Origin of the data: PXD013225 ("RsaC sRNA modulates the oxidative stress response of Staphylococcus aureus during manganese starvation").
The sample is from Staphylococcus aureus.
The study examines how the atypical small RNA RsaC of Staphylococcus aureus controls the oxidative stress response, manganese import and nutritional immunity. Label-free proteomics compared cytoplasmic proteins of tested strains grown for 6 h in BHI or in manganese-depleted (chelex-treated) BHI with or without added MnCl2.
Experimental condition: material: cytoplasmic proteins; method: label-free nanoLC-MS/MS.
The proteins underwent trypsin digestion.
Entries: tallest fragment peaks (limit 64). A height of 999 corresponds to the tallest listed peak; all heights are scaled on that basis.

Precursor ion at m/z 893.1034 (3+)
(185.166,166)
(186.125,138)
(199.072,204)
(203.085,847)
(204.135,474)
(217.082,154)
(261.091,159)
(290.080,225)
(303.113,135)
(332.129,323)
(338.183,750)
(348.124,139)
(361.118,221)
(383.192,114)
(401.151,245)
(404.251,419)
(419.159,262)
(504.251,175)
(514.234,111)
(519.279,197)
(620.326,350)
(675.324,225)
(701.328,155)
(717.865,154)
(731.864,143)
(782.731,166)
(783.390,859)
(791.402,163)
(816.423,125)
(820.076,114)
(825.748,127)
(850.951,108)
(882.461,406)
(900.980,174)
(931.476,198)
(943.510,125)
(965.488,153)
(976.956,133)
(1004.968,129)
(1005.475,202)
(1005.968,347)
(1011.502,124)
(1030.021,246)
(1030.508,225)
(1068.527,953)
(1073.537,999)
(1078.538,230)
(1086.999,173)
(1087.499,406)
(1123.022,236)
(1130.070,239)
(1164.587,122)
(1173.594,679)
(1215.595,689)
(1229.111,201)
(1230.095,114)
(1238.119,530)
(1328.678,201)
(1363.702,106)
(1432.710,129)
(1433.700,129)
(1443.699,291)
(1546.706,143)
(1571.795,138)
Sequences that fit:
1) AMESLSEETKKDIFGEVYTDSIGK | 99%
Modifications: none
Molecular formula: C116H185N27O43S
Bonds covered: 19 of 23
Ion assignments: 186.125 = y2-H2O, 199.072 = int(ES-H2O), 203.085 = b2, 204.135 = y2, 217.082 = int(ES), 261.091 = int(ME), 332.129 = b3, 348.124 = int(MES), 383.192 = y7-H2O++, 401.151 = b4-H2O, 404.251 = y4, 419.159 = b4, 514.234 = b5-H2O, 519.279 = y5, 620.326 = y6, 675.324 = b12++, 731.864 = b13++, 782.731 = y21+++, 783.390 = y7, 825.748 = y22+++, 882.461 = y8, 900.980 = y16++, 965.488 = y17++, 1011.502 = y9, 1030.021 = y18++, 1068.527 = y10, 1073.537 = y19++, 1130.070 = y20++, 1164.587 = y21-H2O++, 1173.594 = y21++, 1215.595 = y11, 1229.111 = y22-H2O++, 1238.119 = y22++, 1328.678 = y12, 1443.699 = y13, 1571.795 = y14